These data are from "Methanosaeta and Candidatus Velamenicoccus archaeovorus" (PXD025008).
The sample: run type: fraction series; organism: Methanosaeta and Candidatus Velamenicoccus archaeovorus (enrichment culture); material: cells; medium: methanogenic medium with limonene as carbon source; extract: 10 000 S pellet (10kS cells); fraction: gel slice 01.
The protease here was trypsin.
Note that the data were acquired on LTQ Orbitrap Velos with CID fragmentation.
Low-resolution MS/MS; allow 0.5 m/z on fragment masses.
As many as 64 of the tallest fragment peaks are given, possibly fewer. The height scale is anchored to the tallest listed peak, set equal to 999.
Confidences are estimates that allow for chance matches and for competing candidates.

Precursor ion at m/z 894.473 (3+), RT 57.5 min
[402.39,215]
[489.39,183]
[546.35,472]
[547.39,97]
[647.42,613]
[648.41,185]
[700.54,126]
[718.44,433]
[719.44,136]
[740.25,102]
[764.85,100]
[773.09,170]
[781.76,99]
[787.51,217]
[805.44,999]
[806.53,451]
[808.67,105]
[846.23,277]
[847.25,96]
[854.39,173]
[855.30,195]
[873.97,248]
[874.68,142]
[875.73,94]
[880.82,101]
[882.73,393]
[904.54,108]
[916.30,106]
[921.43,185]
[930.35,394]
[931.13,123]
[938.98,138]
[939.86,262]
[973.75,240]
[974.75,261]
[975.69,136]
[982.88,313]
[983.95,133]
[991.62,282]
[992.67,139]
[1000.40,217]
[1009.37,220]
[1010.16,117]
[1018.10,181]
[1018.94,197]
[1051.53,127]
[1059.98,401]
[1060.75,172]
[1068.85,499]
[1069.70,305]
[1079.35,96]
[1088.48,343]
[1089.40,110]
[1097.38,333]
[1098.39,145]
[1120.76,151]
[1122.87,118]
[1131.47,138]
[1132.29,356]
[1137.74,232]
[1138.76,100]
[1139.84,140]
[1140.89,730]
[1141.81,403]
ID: VKYLAQGTLYPDVIESVSATGSPSAK (confidence 90%)
Modified residues: none | Molecular formula: C120H193N29O40 | Theoretical neutral mass: 2680.3960 Da | Backbone bonds with an ion: 10 of 25 | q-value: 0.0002 | Order not fixed by the main ion series: V1-Y10, P11-I14, P23-K26
Fragment assignments:
[402.39,215] (y4)
[489.39,183] (y5)
[546.35,472] (y6)
[547.39,97] (y6 iso1)
[647.42,613] (y7)
[648.41,185] (y7 iso1)
[700.54,126] (?)
[718.44,433] (y8)
[719.44,136] (y8 iso1)
[740.25,102] (?)
[764.85,100] (?)
[773.09,170] (?)
[781.76,99] (b14++)
[787.51,217] (y9-H2O)
[805.44,999] (y9)
[806.53,451] (y9 iso1)
[808.67,105] (?)
[846.23,277] (?)
[847.25,96] (?)
[854.39,173] (?)
[855.30,195] (?)
[873.97,248] (?)
[874.68,142] (?)
[875.73,94] (?)
[880.82,101] (?)
[882.73,393] (?)
[904.54,108] (y10)
[916.30,106] (?)
[921.43,185] (?)
[930.35,394] (?)
[931.13,123] (?)
[938.98,138] (?)
[939.86,262] (?)
[973.75,240] (?)
[974.75,261] (?)
[975.69,136] (?)
[982.88,313] (b18++)
[983.95,133] (?)
[991.62,282] (y11)
[992.67,139] (y11 iso1)
[1000.40,217] (?)
[1009.37,220] (?)
[1010.16,117] (?)
[1018.10,181] (b19++)
[1018.94,197] (?)
[1051.53,127] (?)
[1059.98,401] (?)
[1060.75,172] (?)
[1068.85,499] (b20++)
[1069.70,305] (?)
[1079.35,96] (?)
[1088.48,343] (?)
[1089.40,110] (?)
[1097.38,333] (b21++)
[1098.39,145] (?)
[1120.76,151] (y12 or b10-NH3)
[1122.87,118] (?)
[1131.47,138] (?)
[1132.29,356] (?)
[1137.74,232] (b10)
[1138.76,100] (b10 iso1)
[1139.84,140] (?)
[1140.89,730] (b22++)
[1141.81,403] (?)